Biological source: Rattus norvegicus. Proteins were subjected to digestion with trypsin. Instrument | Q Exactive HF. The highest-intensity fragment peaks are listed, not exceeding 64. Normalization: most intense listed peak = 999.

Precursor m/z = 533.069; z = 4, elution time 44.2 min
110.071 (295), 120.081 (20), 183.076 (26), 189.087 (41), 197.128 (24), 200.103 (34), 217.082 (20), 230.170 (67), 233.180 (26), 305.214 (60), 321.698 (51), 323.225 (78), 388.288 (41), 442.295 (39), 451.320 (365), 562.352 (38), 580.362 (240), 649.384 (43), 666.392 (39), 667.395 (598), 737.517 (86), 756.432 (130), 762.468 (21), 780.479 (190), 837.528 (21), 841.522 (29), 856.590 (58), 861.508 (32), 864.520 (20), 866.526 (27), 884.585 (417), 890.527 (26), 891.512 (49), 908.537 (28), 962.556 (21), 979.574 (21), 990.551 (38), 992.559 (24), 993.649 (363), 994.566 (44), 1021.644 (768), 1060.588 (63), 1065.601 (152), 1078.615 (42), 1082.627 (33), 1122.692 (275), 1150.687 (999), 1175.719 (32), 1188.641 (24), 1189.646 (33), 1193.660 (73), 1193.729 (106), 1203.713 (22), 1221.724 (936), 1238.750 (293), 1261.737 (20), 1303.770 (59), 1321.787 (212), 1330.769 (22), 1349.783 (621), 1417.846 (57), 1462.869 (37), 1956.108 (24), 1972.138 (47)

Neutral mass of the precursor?
The neutral mass is 2128.247 Da, from (m/z − 1.00728) × 4.

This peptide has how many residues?
10 amino acid residues.

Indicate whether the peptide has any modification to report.
Reportable modification: yes; a TMTpro tag on the N-terminus, a TMTpro tag on K1 and a TMTpro tag on K10.

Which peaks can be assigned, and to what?
451.320 = y1 +K[+304.2071], 580.362 = y2 +E, 667.395 = y3 +S, 780.479 = y4 +L, 908.537 = y5 +Q, 979.574 = y6 +A, 737.517 = b1 +[+304.2071]-K[+304.2071], 884.585 = b2 +F, 1021.644 = b3 +H, 1150.687 = b4 +E, 1221.724 = b5 +A, 1349.783 = b6 +Q, 1462.869 = b7 +L, 562.352 = y2-H2O, 649.384 = y3-H2O, 762.468 = y4-H2O, 890.527 = y5-H2O, 891.512 = y5-NH3, 962.556 = y6-NH3, 1203.713 = b5-H2O, 666.392 = b6-H2O++, 856.590 = a2, 993.649 = a3, 1122.692 = a4, 1193.729 = a5, 1321.787 = a6, 189.087 = internal-SE-CO, 200.103 = internal-AQ, 217.082 = internal-SE, 110.071 = imm(H), 120.081 = imm(F), 305.214 = tag ion

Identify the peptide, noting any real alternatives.
[+304.2071]-K[+304.2071]FHEAQLSEK[+304.2071] (0.99)